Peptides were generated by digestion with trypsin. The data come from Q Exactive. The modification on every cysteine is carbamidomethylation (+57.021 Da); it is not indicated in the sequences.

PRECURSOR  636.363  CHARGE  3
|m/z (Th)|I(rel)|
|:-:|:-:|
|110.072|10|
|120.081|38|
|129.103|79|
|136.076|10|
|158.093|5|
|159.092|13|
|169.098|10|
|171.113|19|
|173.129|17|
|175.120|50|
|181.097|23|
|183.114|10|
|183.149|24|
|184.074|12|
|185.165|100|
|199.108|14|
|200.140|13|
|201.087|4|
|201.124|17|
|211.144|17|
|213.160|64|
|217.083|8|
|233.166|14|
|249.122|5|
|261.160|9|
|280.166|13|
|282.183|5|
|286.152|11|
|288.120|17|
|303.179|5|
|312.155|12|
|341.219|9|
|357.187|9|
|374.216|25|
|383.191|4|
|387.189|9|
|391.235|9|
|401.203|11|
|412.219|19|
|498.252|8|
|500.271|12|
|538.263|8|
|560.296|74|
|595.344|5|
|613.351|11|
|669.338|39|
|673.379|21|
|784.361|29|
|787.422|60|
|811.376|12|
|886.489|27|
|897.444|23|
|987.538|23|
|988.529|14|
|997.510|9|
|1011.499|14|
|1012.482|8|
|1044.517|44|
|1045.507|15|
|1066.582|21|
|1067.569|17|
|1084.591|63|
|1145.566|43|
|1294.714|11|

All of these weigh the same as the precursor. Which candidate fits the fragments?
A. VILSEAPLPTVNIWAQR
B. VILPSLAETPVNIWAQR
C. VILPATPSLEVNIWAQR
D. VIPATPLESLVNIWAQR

The answer is A.

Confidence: 0.99
Peaks accounted for: 185.17 a2; 560.30 y4; 213.16 b2; 1084.59 y9; 787.42 y6; 175.12 y1; 886.49 y7; 374.22 y3; 183.15 PL-CO internal; 987.54 y8; 181.10 PT-H2O internal; 673.38 y5; 1066.58 y9-H2O; 171.11 PT-CO internal; 412.22 PTVN internal; 288.12 SEA internal; 211.14 PL internal; 1067.57 y9-NH3; 173.13 LS-CO internal; 201.12 LS internal; 199.11 PT internal; 159.09 immonium W; 613.35 b6; 401.20 LSEA internal; 1294.71 y11; 286.15 y2-NH3; 183.11 LS-H2O internal; 169.10 AP internal; 357.19 y3-NH3; 217.08 SE internal; 303.18 y2; 282.18 APL internal; 595.34 b6-H2O; 158.09 y1-NH3; 201.09 EA internal